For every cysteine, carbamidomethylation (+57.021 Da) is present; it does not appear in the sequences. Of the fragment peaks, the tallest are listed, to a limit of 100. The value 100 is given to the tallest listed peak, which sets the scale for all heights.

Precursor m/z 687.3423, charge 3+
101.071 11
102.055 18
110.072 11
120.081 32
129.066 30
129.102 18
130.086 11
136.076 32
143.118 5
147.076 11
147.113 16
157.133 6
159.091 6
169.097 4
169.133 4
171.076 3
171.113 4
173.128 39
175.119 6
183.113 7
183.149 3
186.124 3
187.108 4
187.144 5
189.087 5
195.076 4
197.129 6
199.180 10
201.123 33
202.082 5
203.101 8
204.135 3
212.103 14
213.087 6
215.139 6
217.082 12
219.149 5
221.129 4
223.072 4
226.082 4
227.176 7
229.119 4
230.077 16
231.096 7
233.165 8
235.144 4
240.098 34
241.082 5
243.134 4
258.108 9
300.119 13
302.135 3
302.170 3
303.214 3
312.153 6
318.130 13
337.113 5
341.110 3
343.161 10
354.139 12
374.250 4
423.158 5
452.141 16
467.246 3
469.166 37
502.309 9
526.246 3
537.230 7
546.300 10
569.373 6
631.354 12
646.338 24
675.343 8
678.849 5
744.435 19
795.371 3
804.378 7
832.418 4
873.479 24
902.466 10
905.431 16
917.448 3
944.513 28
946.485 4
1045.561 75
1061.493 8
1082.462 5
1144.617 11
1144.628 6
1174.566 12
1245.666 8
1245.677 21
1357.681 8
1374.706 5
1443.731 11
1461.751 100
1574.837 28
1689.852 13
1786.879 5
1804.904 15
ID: TEDTLGPALSAVTEEGGASVR
Est. probability: 0.90
Modified residues: none
Elemental formula: C85H142N24O35
Calculated mass: 2059.0069 Da
Intensity explained: 9%
Source protein: Collagen alpha-2(XI) chain isoform X1 (col11a2, A0AB32T5W0)
Location: 644-664
Protein's organism: Danio rerio
Residues whose order the peaks leave open: T1-E2, D3-G6, P7-V12, G16-V20
Interpreted peaks:
175.12	y1
546.30	y6
675.34	y7
804.38	y8
905.43	y9
1443.73	y15
231.10	b2
213.09	b2-H2O
203.10	a2
318.13	a3
102.06	imm E

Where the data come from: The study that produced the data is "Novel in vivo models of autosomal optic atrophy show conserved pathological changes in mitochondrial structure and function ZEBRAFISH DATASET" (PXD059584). organism=Danio rerio. Recorded for this sample: material: larval heads. Proteins were subjected to digestion with trypsin. Instrument of acquisition: Q Exactive. Note that fragments of known charge are reported as if singly charged.